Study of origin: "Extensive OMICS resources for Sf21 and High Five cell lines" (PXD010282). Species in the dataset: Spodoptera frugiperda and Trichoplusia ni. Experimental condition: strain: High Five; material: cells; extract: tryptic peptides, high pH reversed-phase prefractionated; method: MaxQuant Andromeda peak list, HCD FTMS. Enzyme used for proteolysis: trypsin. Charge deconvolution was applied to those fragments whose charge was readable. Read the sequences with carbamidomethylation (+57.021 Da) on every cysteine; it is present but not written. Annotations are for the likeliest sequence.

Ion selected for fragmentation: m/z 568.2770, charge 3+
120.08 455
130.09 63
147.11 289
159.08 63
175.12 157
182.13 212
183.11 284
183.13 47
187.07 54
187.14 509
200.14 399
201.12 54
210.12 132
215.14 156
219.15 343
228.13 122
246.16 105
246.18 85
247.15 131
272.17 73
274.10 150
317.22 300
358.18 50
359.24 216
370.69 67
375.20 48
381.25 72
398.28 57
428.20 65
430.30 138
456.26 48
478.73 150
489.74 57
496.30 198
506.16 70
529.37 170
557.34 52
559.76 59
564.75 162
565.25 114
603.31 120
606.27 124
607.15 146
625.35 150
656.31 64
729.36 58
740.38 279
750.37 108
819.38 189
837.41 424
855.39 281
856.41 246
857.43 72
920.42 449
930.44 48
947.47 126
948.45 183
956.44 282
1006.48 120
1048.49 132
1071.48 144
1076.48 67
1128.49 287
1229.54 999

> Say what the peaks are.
{"175.12": "y1 +R", "246.16": "y2 +A", "359.24": "y3 +L", "496.30": "y4 +H", "625.35": "y5 +E", "740.38": "y6 +D", "370.69": "y6^2", "855.39": "y7 +D", "428.20": "y7^2", "956.44": "y8 +T", "478.73": "y8^2", "1071.48": "y9 +D", "1128.49": "y10 +G", "564.75": "y10^2", "1229.54": "y11 +T", "228.13": "b2 +QV", "375.20": "b3 +F", "606.27": "y11-H2O^2", "210.12": "b2-H2O", "358.18": "b3-NH3", "456.26": "b4-H2O", "729.36": "b7-H2O", "200.14": "a2", "159.08": "int TG", "183.11": "int VT-H2O", "201.12": "int VT", "219.15": "int VF-CO", "247.15": "int VF", "274.10": "int TGD", "120.08": "imm(F)"}

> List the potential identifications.
QVFVTGDTDDEHLAR, 90%